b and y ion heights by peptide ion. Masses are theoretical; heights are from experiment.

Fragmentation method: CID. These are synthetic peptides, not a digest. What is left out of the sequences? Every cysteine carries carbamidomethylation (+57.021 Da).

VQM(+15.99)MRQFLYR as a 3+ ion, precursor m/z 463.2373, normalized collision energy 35
- MZ=175.119|INT=0.01 = y1
- MZ=226.137|INT=0.01 = y3 2+
- MZ=228.134|INT=0.09 = b2
- MZ=299.671|INT=0.01 = y4 2+
- MZ=331.659|INT=0.03 = b5 2+
- MZ=338.182|INT=0.03 = y2
- MZ=363.700|INT=0.01 = y5 2+
- MZ=375.170|INT=0.02 = b3
- MZ=395.689|INT=0.02 = b6 2+
- MZ=441.751|INT=0.15 = y6 2+
- MZ=469.223|INT=0.01 = b7 2+
- MZ=506.210|INT=0.01 = b4
- MZ=507.271|INT=0.10 = y7 2+
- MZ=525.765|INT=0.02 = b8 2+
- MZ=580.789|INT=1.00 = y8 2+
- MZ=598.335|INT=0.03 = y4
- MZ=607.296|INT=0.01 = b9 2+
- MZ=644.818|INT=0.43 = y9 2+
- MZ=662.311|INT=0.01 = b5
- MZ=726.393|INT=0.02 = y5
- MZ=790.370|INT=0.01 = b6
- MZ=937.438|INT=0.01 = b7
- MZ=1050.522|INT=0.01 = b8
- MZ=1213.586|INT=0.01 = b9

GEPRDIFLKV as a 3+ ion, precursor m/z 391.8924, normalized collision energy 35
- MZ=118.086|INT=0.01 = y1
- MZ=180.136|INT=0.01 = y3 2+
- MZ=187.071|INT=0.15 = b2
- MZ=246.181|INT=0.01 = y2
- MZ=253.670|INT=0.02 = y4 2+
- MZ=278.130|INT=0.01 = b5 2+
- MZ=284.124|INT=0.01 = b3
- MZ=310.213|INT=0.01 = y5 2+
- MZ=334.672|INT=0.11 = b6 2+
- MZ=359.265|INT=0.03 = y3
- MZ=367.726|INT=0.01 = y6 2+
- MZ=408.206|INT=0.03 = b7 2+
- MZ=440.225|INT=0.01 = b4
- MZ=445.777|INT=0.01 = y7 2+
- MZ=494.303|INT=1.00 = y8 2+
- MZ=506.334|INT=0.06 = y4
- MZ=555.252|INT=0.01 = b5
- MZ=558.824|INT=0.01 = y9 2+
- MZ=619.418|INT=0.01 = y5
- MZ=668.336|INT=0.01 = b6
- MZ=734.445|INT=0.01 = y6
- MZ=815.405|INT=0.01 = b7
- MZ=928.489|INT=0.01 = b8

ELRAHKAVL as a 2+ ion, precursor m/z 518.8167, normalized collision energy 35
- MZ=231.170|INT=0.04 = y2
- MZ=243.134|INT=0.01 = b2
- MZ=284.184|INT=0.01 = y5 2+
- MZ=302.207|INT=0.01 = y3
- MZ=304.169|INT=0.02 = b5 2+
- MZ=368.217|INT=0.17 = b6 2+
- MZ=397.753|INT=0.01 = y7 2+
- MZ=399.235|INT=0.02 = b3
- MZ=403.735|INT=0.30 = b7 2+
- MZ=430.302|INT=0.10 = y4
- MZ=453.269|INT=1.00 = b8 2+
- MZ=454.295|INT=0.22 = y8 2+
- MZ=470.272|INT=0.02 = b4
- MZ=567.361|INT=0.01 = y5
- MZ=607.331|INT=0.10 = b5
- MZ=638.398|INT=0.01 = y6
- MZ=735.426|INT=0.09 = b6
- MZ=794.500|INT=0.01 = y7
- MZ=806.463|INT=0.07 = b7
- MZ=905.532|INT=0.01 = b8
- MZ=907.584|INT=0.01 = y8

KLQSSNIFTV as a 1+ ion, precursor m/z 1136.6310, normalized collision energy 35
- MZ=366.202|INT=0.02 = y3
- MZ=370.245|INT=0.03 = b3
- MZ=457.277|INT=0.02 = b4
- MZ=544.309|INT=0.09 = b5
- MZ=658.352|INT=0.10 = b6
- MZ=680.361|INT=0.02 = y6
- MZ=767.393|INT=0.02 = y7
- MZ=771.436|INT=0.79 = b7
- MZ=895.452|INT=0.04 = y8
- MZ=918.504|INT=0.87 = b8
- MZ=1008.536|INT=0.04 = y9
- MZ=1019.552|INT=1.00 = b9

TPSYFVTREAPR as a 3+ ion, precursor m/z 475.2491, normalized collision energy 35
- MZ=172.108|INT=0.01 = y3 2+
- MZ=175.119|INT=0.01 = y1
- MZ=199.108|INT=0.12 = b2
- MZ=272.172|INT=0.01 = y2
- MZ=286.140|INT=0.01 = b3
- MZ=314.680|INT=0.01 = y5 2+
- MZ=343.209|INT=0.02 = y3
- MZ=365.204|INT=0.03 = y6 2+
- MZ=414.738|INT=0.05 = y7 2+
- MZ=449.203|INT=0.02 = b4
- MZ=472.251|INT=0.01 = y4
- MZ=488.272|INT=0.26 = y8 2+
- MZ=541.269|INT=0.01 = b9 2+
- MZ=569.804|INT=0.12 = y9 2+
- MZ=576.788|INT=0.01 = b10 2+
- MZ=596.271|INT=0.01 = b5
- MZ=613.320|INT=1.00 = y10 2+
- MZ=628.353|INT=0.01 = y5
- MZ=661.846|INT=0.21 = y11 2+
- MZ=695.340|INT=0.01 = b6
- MZ=796.388|INT=0.01 = b7
- MZ=828.469|INT=0.01 = y7
- MZ=952.489|INT=0.01 = b8

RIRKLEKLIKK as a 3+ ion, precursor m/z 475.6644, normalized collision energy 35
- MZ=138.108|INT=0.01 = y2 2+
- MZ=147.113|INT=0.05 = y1
- MZ=213.650|INT=0.01 = b3 2+
- MZ=270.192|INT=0.01 = b2
- MZ=275.208|INT=0.02 = y2
- MZ=277.698|INT=0.01 = b4 2+
- MZ=315.239|INT=0.01 = y5 2+
- MZ=334.240|INT=0.01 = b5 2+
- MZ=379.760|INT=0.01 = y6 2+
- MZ=388.292|INT=0.01 = y3
- MZ=398.761|INT=0.04 = b6 2+
- MZ=426.294|INT=0.02 = b3
- MZ=436.302|INT=0.01 = y7 2+
- MZ=462.809|INT=0.03 = b7 2+
- MZ=500.350|INT=0.01 = y8 2+
- MZ=501.376|INT=0.01 = y4
- MZ=519.351|INT=0.09 = b8 2+
- MZ=554.389|INT=0.01 = b4
- MZ=575.893|INT=0.34 = b9 2+
- MZ=578.400|INT=0.01 = y9 2+
- MZ=629.471|INT=0.01 = y5
- MZ=634.942|INT=0.01 = y10 2+
- MZ=639.940|INT=1.00 = b10 2+
- MZ=667.473|INT=0.01 = b5
- MZ=758.513|INT=0.01 = y6
- MZ=796.515|INT=0.01 = b6
- MZ=871.598|INT=0.01 = y7
- MZ=924.610|INT=0.01 = b7
- MZ=999.693|INT=0.01 = y8
- MZ=1037.694|INT=0.01 = b8
- MZ=1150.778|INT=0.01 = b9

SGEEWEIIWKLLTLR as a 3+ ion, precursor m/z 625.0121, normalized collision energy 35
- MZ=175.119|INT=0.01 = y1
- MZ=195.129|INT=0.01 = y3 2+
- MZ=251.671|INT=0.02 = y4 2+
- MZ=274.103|INT=0.08 = b3
- MZ=288.203|INT=0.09 = y2
- MZ=372.261|INT=0.04 = y6 2+
- MZ=389.251|INT=0.12 = y3
- MZ=403.146|INT=0.11 = b4
- MZ=465.300|INT=0.16 = y7 2+
- MZ=502.335|INT=0.16 = y4
- MZ=521.842|INT=0.17 = y8 2+
- MZ=578.384|INT=0.18 = y9 2+
- MZ=589.225|INT=0.10 = b5
- MZ=615.419|INT=0.35 = y5
- MZ=642.906|INT=0.32 = y10 2+
- MZ=686.351|INT=0.05 = b11 2+
- MZ=718.268|INT=0.05 = b6
- MZ=735.945|INT=1.00 = y11 2+
- MZ=742.893|INT=0.04 = b12 2+
- MZ=743.514|INT=0.65 = y6
- MZ=793.417|INT=0.04 = b13 2+
- MZ=800.466|INT=0.80 = y12 2+
- MZ=849.959|INT=0.05 = b14 2+
- MZ=864.988|INT=0.36 = y13 2+
- MZ=893.499|INT=0.14 = y14 2+
- MZ=929.593|INT=0.01 = y7
- MZ=944.436|INT=0.05 = b8
- MZ=1042.677|INT=0.01 = y8
- MZ=1130.515|INT=0.05 = b9
- MZ=1155.761|INT=0.01 = y9
- MZ=1258.610|INT=0.01 = b10
- MZ=1284.804|INT=0.01 = y10
- MZ=1371.694|INT=0.01 = b11

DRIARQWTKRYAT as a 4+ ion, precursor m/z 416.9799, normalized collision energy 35
- MZ=120.066|INT=0.05 = y1
- MZ=191.103|INT=0.01 = y2
- MZ=193.113|INT=0.01 = b3 2+
- MZ=213.459|INT=0.01 = y5 3+
- MZ=272.135|INT=0.07 = b2
- MZ=306.682|INT=0.17 = b5 2+
- MZ=309.168|INT=0.01 = y7 3+
- MZ=309.503|INT=0.03 = b7 3+
- MZ=319.685|INT=0.06 = y5 2+
- MZ=343.186|INT=0.02 = b8 3+
- MZ=351.854|INT=0.17 = y8 3+
- MZ=354.166|INT=0.04 = y3
- MZ=370.712|INT=0.17 = b6 2+
- MZ=385.219|INT=0.10 = b3
- MZ=403.888|INT=0.11 = y9 3+
- MZ=427.567|INT=0.11 = y10 3+
- MZ=437.918|INT=0.40 = b10 3+
- MZ=456.257|INT=0.10 = b4
- MZ=463.751|INT=0.21 = b7 2+
- MZ=465.261|INT=0.20 = y11 3+
- MZ=492.272|INT=0.44 = b11 3+
- MZ=510.267|INT=1.00 = y4
- MZ=514.275|INT=0.16 = b8 2+
- MZ=527.277|INT=0.06 = y8 2+
- MZ=578.323|INT=0.07 = b9 2+
- MZ=605.328|INT=0.01 = y9 2+
- MZ=612.358|INT=0.02 = b5
- MZ=638.362|INT=0.25 = y5
- MZ=640.847|INT=0.05 = y10 2+
- MZ=656.373|INT=0.01 = b10 2+
- MZ=697.389|INT=0.02 = y11 2+
- MZ=737.905|INT=0.01 = b11 2+
- MZ=739.410|INT=0.03 = y6
- MZ=740.416|INT=0.01 = b6
- MZ=925.489|INT=0.01 = y7
- MZ=926.495|INT=0.01 = b7

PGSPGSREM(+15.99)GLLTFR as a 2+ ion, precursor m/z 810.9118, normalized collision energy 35
- MZ=242.114|INT=0.08 = b3
- MZ=322.187|INT=0.26 = y2
- MZ=339.166|INT=0.05 = b4
- MZ=396.188|INT=0.03 = b5
- MZ=423.235|INT=0.24 = y3
- MZ=427.234|INT=0.04 = y7 2+
- MZ=458.203|INT=0.03 = b9 2+
- MZ=483.220|INT=0.03 = b6
- MZ=536.319|INT=0.25 = y4
- MZ=543.256|INT=0.07 = b11 2+
- MZ=569.805|INT=0.09 = y9 2+
- MZ=599.798|INT=0.09 = b12 2+
- MZ=613.322|INT=0.14 = y10 2+
- MZ=639.321|INT=0.39 = b7
- MZ=641.832|INT=0.24 = y11 2+
- MZ=650.322|INT=0.33 = b13 2+
- MZ=690.359|INT=0.48 = y12 2+
- MZ=706.425|INT=0.48 = y6
- MZ=723.856|INT=0.16 = b14 2+
- MZ=733.875|INT=0.38 = y13 2+
- MZ=762.385|INT=0.55 = y14 2+
- MZ=768.363|INT=1.00 = b8
- MZ=853.460|INT=0.43 = y7
- MZ=915.399|INT=0.12 = b9
- MZ=972.420|INT=0.07 = b10
- MZ=982.503|INT=0.27 = y8
- MZ=1085.504|INT=0.18 = b11
- MZ=1138.604|INT=0.02 = y9
- MZ=1198.589|INT=0.21 = b12
- MZ=1225.636|INT=0.02 = y10
- MZ=1282.657|INT=0.08 = y11
- MZ=1299.636|INT=0.20 = b13
- MZ=1446.705|INT=0.45 = b14

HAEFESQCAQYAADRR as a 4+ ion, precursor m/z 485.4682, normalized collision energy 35
- MZ=149.421|INT=0.01 = y3 3+
- MZ=166.114|INT=0.03 = y2 2+
- MZ=173.100|INT=0.01 = y4 3+
- MZ=175.119|INT=0.02 = y1
- MZ=209.103|INT=0.04 = b2
- MZ=243.111|INT=0.02 = b4 2+
- MZ=251.133|INT=0.01 = y6 3+
- MZ=259.146|INT=0.02 = y4 2+
- MZ=293.819|INT=0.02 = y7 3+
- MZ=307.632|INT=0.18 = b5 2+
- MZ=331.220|INT=0.01 = y2
- MZ=338.146|INT=0.05 = b3
- MZ=351.148|INT=0.18 = b6 2+
- MZ=376.196|INT=0.05 = y6 2+
- MZ=413.528|INT=0.11 = y10 3+
- MZ=415.177|INT=0.10 = b7 2+
- MZ=440.225|INT=0.11 = y7 2+
- MZ=442.539|INT=0.37 = y11 3+
- MZ=446.247|INT=0.03 = y3
- MZ=475.744|INT=0.61 = y8 2+
- MZ=485.214|INT=0.01 = b4
- MZ=485.553|INT=0.01 = y12 3+
- MZ=495.193|INT=0.08 = b8 2+
- MZ=517.284|INT=0.01 = y4
- MZ=530.711|INT=0.03 = b9 2+
- MZ=534.576|INT=0.02 = y13 3+
- MZ=555.759|INT=1.00 = y9 2+
- MZ=577.590|INT=0.08 = y14 3+
- MZ=588.918|INT=0.01 = b15 3+
- MZ=601.269|INT=0.01 = y15 3+
- MZ=614.257|INT=0.33 = b5
- MZ=619.788|INT=0.13 = y10 2+
- MZ=663.304|INT=0.40 = y11 2+
- MZ=676.272|INT=0.01 = b11 2+
- MZ=701.289|INT=0.06 = b6
- MZ=727.826|INT=0.04 = y12 2+
- MZ=747.309|INT=0.01 = b13 2+
- MZ=751.385|INT=0.01 = y6
- MZ=801.360|INT=0.01 = y13 2+
- MZ=829.348|INT=0.02 = b7
- MZ=879.443|INT=0.01 = y7
- MZ=950.480|INT=0.01 = y8
- MZ=989.378|INT=0.01 = b8
- MZ=1060.415|INT=0.01 = b9

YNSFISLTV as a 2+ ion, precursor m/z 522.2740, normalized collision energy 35
- MZ=219.134|INT=0.11 = y2
- MZ=278.114|INT=0.02 = b2
- MZ=332.218|INT=0.09 = y3
- MZ=365.146|INT=0.01 = b3
- MZ=419.250|INT=0.74 = y4
- MZ=532.334|INT=0.04 = y5
- MZ=625.298|INT=1.00 = b5
- MZ=679.403|INT=0.01 = y6
- MZ=712.330|INT=0.14 = b6
- MZ=766.435|INT=0.02 = y7
- MZ=825.414|INT=0.12 = b7
- MZ=926.462|INT=0.10 = b8

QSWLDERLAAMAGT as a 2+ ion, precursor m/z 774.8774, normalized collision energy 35
- MZ=248.124|INT=0.01 = y3
- MZ=379.165|INT=0.10 = y4
- MZ=402.177|INT=0.05 = b3
- MZ=450.202|INT=0.13 = y5
- MZ=458.220|INT=0.02 = b7 2+
- MZ=460.237|INT=0.01 = y9 2+
- MZ=515.261|INT=0.09 = b4
- MZ=521.239|INT=0.05 = y6
- MZ=550.280|INT=0.06 = b9 2+
- MZ=574.292|INT=0.01 = y11 2+
- MZ=585.799|INT=0.34 = b10 2+
- MZ=630.288|INT=0.15 = b5
- MZ=634.323|INT=0.06 = y7
- MZ=651.319|INT=0.77 = b11 2+
- MZ=667.332|INT=0.05 = y12 2+
- MZ=686.838|INT=1.00 = b12 2+
- MZ=710.848|INT=0.06 = y13 2+
- MZ=715.348|INT=0.98 = b13 2+
- MZ=759.331|INT=0.10 = b6
- MZ=790.424|INT=0.06 = y8
- MZ=915.432|INT=0.06 = b7
- MZ=919.467|INT=0.16 = y9
- MZ=1028.516|INT=0.14 = b8
- MZ=1034.494|INT=0.17 = y10
- MZ=1099.553|INT=0.43 = b9
- MZ=1147.578|INT=0.07 = y11
- MZ=1170.590|INT=0.35 = b10
- MZ=1301.631|INT=0.24 = b11
- MZ=1333.657|INT=0.05 = y12
- MZ=1372.668|INT=0.03 = b12
- MZ=1420.689|INT=0.01 = y13
- MZ=1429.689|INT=0.01 = b13

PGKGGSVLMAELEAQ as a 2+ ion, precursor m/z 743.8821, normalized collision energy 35
- MZ=218.114|INT=0.07 = y2
- MZ=283.176|INT=0.10 = b3
- MZ=292.164|INT=0.01 = b7 2+
- MZ=340.198|INT=0.02 = b4
- MZ=347.156|INT=0.05 = y3
- MZ=397.219|INT=0.02 = b5
- MZ=414.226|INT=0.02 = b9 2+
- MZ=460.240|INT=0.12 = y4
- MZ=484.251|INT=0.07 = b6
- MZ=514.266|INT=0.19 = b11 2+
- MZ=570.808|INT=0.08 = b12 2+
- MZ=583.320|INT=0.31 = b7
- MZ=589.283|INT=0.14 = y5
- MZ=635.329|INT=0.31 = b13 2+
- MZ=660.320|INT=0.21 = y6
- MZ=666.845|INT=0.01 = y13 2+
- MZ=670.848|INT=1.00 = b14 2+
- MZ=695.356|INT=0.04 = y14 2+
- MZ=696.404|INT=0.54 = b8
- MZ=791.360|INT=0.12 = y7
- MZ=827.444|INT=0.65 = b9
- MZ=898.482|INT=0.46 = b10
- MZ=904.444|INT=0.12 = y8
- MZ=1003.513|INT=0.04 = y9
- MZ=1027.524|INT=0.44 = b11
- MZ=1090.545|INT=0.01 = y10
- MZ=1140.608|INT=0.35 = b12
- MZ=1147.566|INT=0.01 = y11
- MZ=1204.588|INT=0.02 = y12
- MZ=1269.651|INT=0.49 = b13
- MZ=1332.683|INT=0.01 = y13
- MZ=1340.688|INT=0.53 = b14
- MZ=1389.704|INT=0.01 = y14

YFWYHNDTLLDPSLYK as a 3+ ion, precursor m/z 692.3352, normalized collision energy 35
- MZ=212.134|INT=0.01 = y3 2+
- MZ=304.176|INT=0.03 = y5 2+
- MZ=310.176|INT=0.02 = y2
- MZ=311.139|INT=0.08 = b2
- MZ=361.690|INT=0.01 = y6 2+
- MZ=399.174|INT=0.01 = b5 2+
- MZ=418.232|INT=0.06 = y7 2+
- MZ=423.260|INT=0.01 = y3
- MZ=456.195|INT=0.01 = b6 2+
- MZ=474.774|INT=0.07 = y8 2+
- MZ=497.218|INT=0.03 = b3
- MZ=510.292|INT=0.02 = y4
- MZ=513.709|INT=0.03 = b7 2+
- MZ=525.297|INT=0.03 = y9 2+
- MZ=564.233|INT=0.21 = b8 2+
- MZ=607.345|INT=0.68 = y5
- MZ=620.775|INT=0.27 = b9 2+
- MZ=639.832|INT=0.02 = y11 2+
- MZ=660.282|INT=0.04 = b4
- MZ=708.362|INT=0.06 = y12 2+
- MZ=722.372|INT=0.65 = y6
- MZ=783.357|INT=0.02 = b12 2+
- MZ=797.341|INT=0.03 = b5
- MZ=826.873|INT=0.01 = b13 2+
- MZ=835.456|INT=0.77 = y7
- MZ=883.415|INT=1.00 = b14 2+
- MZ=911.383|INT=0.02 = b6
- MZ=948.540|INT=0.17 = y8
- MZ=956.467|INT=0.11 = y15 2+
- MZ=1026.410|INT=0.04 = b7
- MZ=1049.588|INT=0.03 = y9
- MZ=1127.458|INT=0.11 = b8
- MZ=1164.615|INT=0.01 = y10
- MZ=1240.542|INT=0.10 = b9
- MZ=1278.658|INT=0.01 = y11
- MZ=1353.626|INT=0.01 = b10
- MZ=1415.717|INT=0.01 = y12
- MZ=1468.653|INT=0.01 = b11